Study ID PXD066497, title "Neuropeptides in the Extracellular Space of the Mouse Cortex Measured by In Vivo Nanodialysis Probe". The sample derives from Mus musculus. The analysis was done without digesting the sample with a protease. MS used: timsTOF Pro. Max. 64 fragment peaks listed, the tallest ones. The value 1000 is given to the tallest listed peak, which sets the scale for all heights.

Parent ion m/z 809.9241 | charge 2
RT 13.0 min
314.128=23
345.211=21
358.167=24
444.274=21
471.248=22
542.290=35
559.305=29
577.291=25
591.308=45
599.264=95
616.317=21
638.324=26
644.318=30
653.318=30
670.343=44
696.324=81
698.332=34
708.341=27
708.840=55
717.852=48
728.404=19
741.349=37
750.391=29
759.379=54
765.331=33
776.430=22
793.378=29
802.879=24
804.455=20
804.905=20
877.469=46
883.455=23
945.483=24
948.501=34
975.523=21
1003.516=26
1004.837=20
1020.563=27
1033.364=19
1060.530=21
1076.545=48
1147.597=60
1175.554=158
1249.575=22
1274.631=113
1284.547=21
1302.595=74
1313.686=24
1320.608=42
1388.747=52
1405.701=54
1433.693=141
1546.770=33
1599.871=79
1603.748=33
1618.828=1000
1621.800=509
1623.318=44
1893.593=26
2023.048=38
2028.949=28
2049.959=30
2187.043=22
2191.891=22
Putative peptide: (+42.01)-AAEREPPPLGDVKPT [90%]
Calculated mass: 1617.8362 Da; Share of listed intensity explained: 41%; Bond coverage: 9 of 14; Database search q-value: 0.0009; Organism: Mus musculus; Precursor neutral mass: 1617.834 Da; Order not shown by the fragments: A1-E3, R4-E5, P8-L9, K13-P14
What each peak is: [(345.211, "y3"), (444.274, "y4"), (559.305, "y5"), (616.317, "y6"), (1020.563, "y10"), (314.128, "b3"), (696.324, "b6"), (793.378, "b7"), (1003.516, "b9"), (1060.530, "b10"), (1175.554, "b11"), (1274.631, "b12"), (750.391, "b14++"), (975.523, "a9"), (1618.828, "prec")]